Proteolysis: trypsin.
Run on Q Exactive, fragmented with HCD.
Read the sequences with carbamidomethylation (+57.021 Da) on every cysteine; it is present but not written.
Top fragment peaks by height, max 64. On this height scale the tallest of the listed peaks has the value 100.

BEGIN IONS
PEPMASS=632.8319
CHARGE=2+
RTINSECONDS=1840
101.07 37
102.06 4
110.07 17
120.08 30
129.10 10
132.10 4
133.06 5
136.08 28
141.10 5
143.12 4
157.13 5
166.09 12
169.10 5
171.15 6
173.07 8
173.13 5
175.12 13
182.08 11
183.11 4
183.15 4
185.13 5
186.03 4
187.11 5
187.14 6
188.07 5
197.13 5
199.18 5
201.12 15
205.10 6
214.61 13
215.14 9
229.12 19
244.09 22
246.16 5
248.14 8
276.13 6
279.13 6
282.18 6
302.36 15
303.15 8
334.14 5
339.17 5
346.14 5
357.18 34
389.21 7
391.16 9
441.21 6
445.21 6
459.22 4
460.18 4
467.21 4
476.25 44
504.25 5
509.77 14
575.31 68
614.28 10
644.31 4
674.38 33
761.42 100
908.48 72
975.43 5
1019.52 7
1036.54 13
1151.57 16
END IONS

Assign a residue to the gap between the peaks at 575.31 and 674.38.
Between the peaks lies a gap of 99.07, matching valine (V), for which the residue mass is 99.07.

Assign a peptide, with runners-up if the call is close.
IDQFSVVSE[Methyl]AR
Confidence: 90%

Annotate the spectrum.
761.42 y7+; 908.48 y8+; 575.31 y5+; 476.25 y4+; 101.07 Imm-Q; 357.18 b3+; 674.38 y6+; 120.08 Imm-F; 244.09 int DQ; 229.12 b2+; 1151.57 y10+; 201.12 a2+; 509.77 y9-H2O++; 175.12 y1+; 1036.54 y9+; 391.16 int DQF; 248.14 int QF-CO; 389.21 y3+; 276.13 int QF; 169.10 int SV-H2O; 504.25 b4+; 246.16 y2+; 339.17 b3-H2O+; 187.11 int SV; 459.22 y4-NH3+

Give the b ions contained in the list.
b2, b3 and b4.

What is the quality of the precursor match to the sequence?
theoretical_mz=632.8302; error=+2.6 ppm.